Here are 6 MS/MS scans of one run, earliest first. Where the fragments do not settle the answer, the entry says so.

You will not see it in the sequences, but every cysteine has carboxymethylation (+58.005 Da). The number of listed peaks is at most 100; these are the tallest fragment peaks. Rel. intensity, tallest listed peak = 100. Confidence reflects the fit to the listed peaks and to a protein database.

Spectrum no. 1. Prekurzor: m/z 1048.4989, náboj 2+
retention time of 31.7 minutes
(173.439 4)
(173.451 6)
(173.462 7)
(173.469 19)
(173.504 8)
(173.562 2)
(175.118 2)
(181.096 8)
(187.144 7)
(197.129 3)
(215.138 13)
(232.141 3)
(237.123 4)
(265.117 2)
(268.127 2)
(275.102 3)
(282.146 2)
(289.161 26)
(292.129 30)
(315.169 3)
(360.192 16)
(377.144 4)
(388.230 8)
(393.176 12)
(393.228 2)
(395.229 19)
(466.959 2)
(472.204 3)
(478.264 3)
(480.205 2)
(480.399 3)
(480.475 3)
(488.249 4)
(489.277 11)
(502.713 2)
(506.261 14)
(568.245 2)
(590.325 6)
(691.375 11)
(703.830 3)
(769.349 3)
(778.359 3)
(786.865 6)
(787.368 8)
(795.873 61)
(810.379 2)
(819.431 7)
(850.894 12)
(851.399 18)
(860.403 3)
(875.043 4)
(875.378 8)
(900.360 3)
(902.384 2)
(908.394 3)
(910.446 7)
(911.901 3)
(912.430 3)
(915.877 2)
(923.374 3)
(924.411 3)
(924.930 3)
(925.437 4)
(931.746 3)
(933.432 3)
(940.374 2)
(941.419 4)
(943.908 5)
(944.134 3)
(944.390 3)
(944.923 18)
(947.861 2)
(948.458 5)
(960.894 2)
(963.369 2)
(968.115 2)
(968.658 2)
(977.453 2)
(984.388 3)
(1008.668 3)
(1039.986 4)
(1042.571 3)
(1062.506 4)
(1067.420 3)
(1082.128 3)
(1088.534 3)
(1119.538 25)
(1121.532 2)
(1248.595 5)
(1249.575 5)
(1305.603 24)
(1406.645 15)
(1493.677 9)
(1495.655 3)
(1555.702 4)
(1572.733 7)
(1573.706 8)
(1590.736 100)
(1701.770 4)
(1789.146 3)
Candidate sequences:
1) ITYQPSTGEGNEQTTTVGGR (99%)
Molecular formula: C86H138N26O35
Calculated mass: 2094.9818 Da
Matched intensity: 68%
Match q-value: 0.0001
Order not fixed by the main ion series: I1-T2, Y3-Q4
Ion assignments:
mz,ion
175.12,y1
232.14,y2
289.16,y3
388.23,y4
489.28,y5
590.33,y6
691.38,y7
819.43,y8
948.46,y9
1062.51,y10
1119.54,y11
1248.60,y12
1305.60,y13
1406.65,y14
703.83,y14(2+)
1493.68,y15
1590.74,y16
795.87,y16(2+)
941.42,y18(2+)
215.14,b2
506.26,b4
977.45,b9
1572.73,y16-18
1573.71,y16-17
786.87,y16-18(2+)
787.37,y16-17(2+)
1701.77,y17-17
850.89,y17-18(2+)
851.40,y17-17(2+)
197.13,b2-18
360.19,b3-18
488.25,b4-18
187.14,a2
478.26,a4
1039.99,precursor-17(2+)
237.12,internal TY-28
265.12,internal TY
292.13,internal YQ
315.17,internal TVGG
393.18,internal TYQ
472.20,internal PSTGE

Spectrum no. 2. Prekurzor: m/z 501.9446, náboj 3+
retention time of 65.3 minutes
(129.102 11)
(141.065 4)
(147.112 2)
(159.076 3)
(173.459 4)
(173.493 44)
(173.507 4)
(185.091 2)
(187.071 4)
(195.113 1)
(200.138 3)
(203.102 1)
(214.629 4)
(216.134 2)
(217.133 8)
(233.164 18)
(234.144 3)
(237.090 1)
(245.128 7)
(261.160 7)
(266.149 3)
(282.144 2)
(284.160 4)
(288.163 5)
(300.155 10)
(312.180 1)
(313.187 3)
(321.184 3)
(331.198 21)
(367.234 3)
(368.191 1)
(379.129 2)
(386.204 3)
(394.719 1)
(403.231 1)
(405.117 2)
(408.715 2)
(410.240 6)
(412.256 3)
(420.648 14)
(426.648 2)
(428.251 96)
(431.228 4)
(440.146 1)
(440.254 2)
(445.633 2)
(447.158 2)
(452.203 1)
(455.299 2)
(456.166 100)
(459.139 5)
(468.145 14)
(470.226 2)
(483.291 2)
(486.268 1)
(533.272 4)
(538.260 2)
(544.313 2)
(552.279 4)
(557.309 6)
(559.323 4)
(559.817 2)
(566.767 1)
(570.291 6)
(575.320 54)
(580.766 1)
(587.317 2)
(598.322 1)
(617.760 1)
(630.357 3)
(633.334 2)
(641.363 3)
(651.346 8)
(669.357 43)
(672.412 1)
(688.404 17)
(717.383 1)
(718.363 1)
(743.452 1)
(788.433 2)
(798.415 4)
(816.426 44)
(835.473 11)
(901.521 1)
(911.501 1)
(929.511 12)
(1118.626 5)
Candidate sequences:
1) ADAKPSVFIFPPSK (99%)
Molecular formula: C72H110N16O19
Calculated mass: 1502.8133 Da
Matched intensity: 64%
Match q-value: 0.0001
Order not fixed by the main ion series: A1-D2, A3-K4, P5-S6
Ion assignments:
mz,ion
147.11,y1
234.14,y2
331.20,y3
428.25,y4
214.63,y4(2+)
575.32,y5
288.16,y5(2+)
688.40,y6
835.47,y7
1118.63,y10
559.82,y10(2+)
187.07,b2
386.20,b4
570.29,b6
669.36,b7
816.43,b8
408.72,b8(2+)
929.51,b9
587.32,b11(2+)
129.10,y1-18
216.13,y2-18
313.19,y3-18
410.24,y4-18
557.31,y5-18
368.19,b4-18
185.09,b4-17(2+)
552.28,b6-18
651.35,b7-18
798.42,b8-18
911.50,b9-18
159.08,a2
641.36,a7
788.43,a8
901.52,a9
195.11,internal PP
200.14,internal AK
217.13,internal FP-28
233.16,internal FI-28
245.13,internal FP
261.16,internal FI
266.15,internal PSV-18
282.14,internal PPS
284.16,internal PSV
412.26,internal KPSV
431.23,internal PSVF
544.31,internal PSVFI

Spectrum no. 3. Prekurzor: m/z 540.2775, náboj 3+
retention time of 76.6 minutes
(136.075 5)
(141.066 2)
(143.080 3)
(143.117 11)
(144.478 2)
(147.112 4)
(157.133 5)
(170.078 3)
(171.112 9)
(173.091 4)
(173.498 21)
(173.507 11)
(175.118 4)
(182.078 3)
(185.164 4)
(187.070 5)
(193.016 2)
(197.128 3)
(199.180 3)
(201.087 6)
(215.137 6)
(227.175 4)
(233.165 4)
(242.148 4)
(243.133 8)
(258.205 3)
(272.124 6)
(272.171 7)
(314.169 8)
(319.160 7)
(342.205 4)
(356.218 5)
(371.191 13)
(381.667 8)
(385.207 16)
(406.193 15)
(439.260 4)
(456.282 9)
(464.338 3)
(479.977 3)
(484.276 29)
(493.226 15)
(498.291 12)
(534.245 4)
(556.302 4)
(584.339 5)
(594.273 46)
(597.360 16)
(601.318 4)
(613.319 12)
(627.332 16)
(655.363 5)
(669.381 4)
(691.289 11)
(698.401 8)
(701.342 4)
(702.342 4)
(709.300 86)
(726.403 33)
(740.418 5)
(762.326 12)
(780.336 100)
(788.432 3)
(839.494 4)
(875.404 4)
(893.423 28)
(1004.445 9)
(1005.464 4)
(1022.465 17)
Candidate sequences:
1) VAAEILEIADTSSGDK (99%)
Molecular formula: C68H115N17O28
Calculated mass: 1617.8097 Da
Matched intensity: 75%
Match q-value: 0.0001
Order not fixed by the main ion series: V1-A2, G14-D15
Ion assignments:
mz,ion
147.11,y1
319.16,y3
406.19,y4
493.23,y5
594.27,y6
709.30,y7
780.34,y8
893.42,y9
1022.47,y10
171.11,b2
242.15,b3
371.19,b4
484.28,b5
597.36,b6
726.40,b7
839.49,b8
691.29,y7-18
762.33,y8-18
381.67,y8-18(2+)
875.40,y9-18
1004.45,y10-18
143.12,a2
456.28,a5
143.08,internal AA
173.09,internal AE-28
187.07,internal AD
199.18,internal IL-28
201.09,internal AE
215.14,internal EI-28
227.18,internal IL
243.13,internal EI
272.12,internal AAE
314.17,internal AEI
356.22,internal EIL
385.21,internal AAEI

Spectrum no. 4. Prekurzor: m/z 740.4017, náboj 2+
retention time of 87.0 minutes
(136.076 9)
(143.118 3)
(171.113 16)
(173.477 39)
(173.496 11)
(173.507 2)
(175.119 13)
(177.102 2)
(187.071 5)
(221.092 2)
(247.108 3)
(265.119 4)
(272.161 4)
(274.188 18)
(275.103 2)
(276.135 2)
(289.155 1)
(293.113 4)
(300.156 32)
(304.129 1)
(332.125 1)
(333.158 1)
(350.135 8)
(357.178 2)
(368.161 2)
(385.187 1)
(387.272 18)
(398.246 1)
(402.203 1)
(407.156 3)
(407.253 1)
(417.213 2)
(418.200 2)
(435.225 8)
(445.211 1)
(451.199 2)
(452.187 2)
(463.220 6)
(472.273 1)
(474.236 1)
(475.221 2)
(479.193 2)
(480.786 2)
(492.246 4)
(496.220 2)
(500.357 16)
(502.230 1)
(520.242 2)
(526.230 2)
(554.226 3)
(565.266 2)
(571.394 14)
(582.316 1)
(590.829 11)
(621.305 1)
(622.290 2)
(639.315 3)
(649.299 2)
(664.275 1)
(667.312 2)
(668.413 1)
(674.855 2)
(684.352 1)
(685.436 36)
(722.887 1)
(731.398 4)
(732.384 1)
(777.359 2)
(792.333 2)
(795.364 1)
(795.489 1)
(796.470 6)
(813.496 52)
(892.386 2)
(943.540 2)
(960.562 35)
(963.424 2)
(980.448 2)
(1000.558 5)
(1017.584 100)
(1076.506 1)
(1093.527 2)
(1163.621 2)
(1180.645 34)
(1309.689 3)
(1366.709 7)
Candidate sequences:
1) LGEYGFQNALIVR (99%)
Molecular formula: C68H106N18O19
Calculated mass: 1478.7882 Da
Matched intensity: 85%
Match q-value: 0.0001
Order not fixed by the main ion series: none
Ion assignments:
mz,ion
175.12,y1
274.19,y2
387.27,y3
500.36,y4
571.39,y5
685.44,y6
813.50,y7
407.25,y7(2+)
960.56,y8
480.79,y8(2+)
1017.58,y9
1180.65,y10
590.83,y10(2+)
1309.69,y11
1366.71,y12
171.11,b2
300.16,b3
463.22,b4
520.24,b5
667.31,b6
795.36,b7
980.45,b9
1093.53,b10
668.41,y6-17
796.47,y7-17
943.54,y8-17
472.27,y8-17(2+)
1000.56,y9-17
1163.62,y10-17
582.32,y10-17(2+)
674.86,y12-18(2+)
445.21,b4-18
502.23,b5-18
649.30,b6-18
777.36,b7-18
892.39,b8-17
963.42,b9-17
1076.51,b10-17
143.12,a2
272.16,a3
435.23,a4
492.25,a5
639.32,a6
731.40,precursor-18(2+)
187.07,internal GE
221.09,internal YG
265.12,internal EY-28
275.10,internal EY-18
276.14,internal FQ
293.11,internal EY
332.13,internal GEY-18
333.16,internal GFQ
350.14,internal GEY
368.16,internal YGF
407.16,internal GEYG
496.22,internal YGFQ
136.08,Y immonium

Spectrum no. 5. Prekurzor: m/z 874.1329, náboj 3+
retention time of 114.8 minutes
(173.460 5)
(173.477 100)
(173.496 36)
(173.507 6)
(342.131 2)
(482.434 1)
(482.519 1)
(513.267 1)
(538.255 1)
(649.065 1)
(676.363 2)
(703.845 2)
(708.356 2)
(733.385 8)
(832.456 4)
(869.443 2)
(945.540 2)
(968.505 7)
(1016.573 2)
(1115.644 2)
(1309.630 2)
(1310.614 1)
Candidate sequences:
1) SPTGAVEVQVPEDPVVALVGTDATLR (90%)
Molecular formula: C114H190N30O40
Calculated mass: 2619.3756 Da
Matched intensity: 17%
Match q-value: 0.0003
Order not fixed by the main ion series: S1-V6, E7-Q9, P11-D13, P14-V15, T21-R26
Ion assignments:
mz,ion
676.36,y6
733.39,y7
832.46,y8
945.54,y9
1016.57,y10
1115.64,y11
513.27,b6
869.44,b9
968.51,b10
1309.63,b13

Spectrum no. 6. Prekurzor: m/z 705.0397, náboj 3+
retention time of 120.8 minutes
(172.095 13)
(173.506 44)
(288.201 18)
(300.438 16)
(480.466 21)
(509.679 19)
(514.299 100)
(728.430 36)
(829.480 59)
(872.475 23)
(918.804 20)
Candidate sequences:
1) LEGSAPSDVLDSLTTIPELR (60%)
Ion assignments:
mz,ion
288.20,y2
514.30,y4
728.43,y6
829.48,y7

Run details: The sample analysed here came from Sus scrofa. The sample: material: small intestinal submucosa; treatment: decellularized (commercial). The protease used was trypsin. Recorded on Orbitrap Fusion.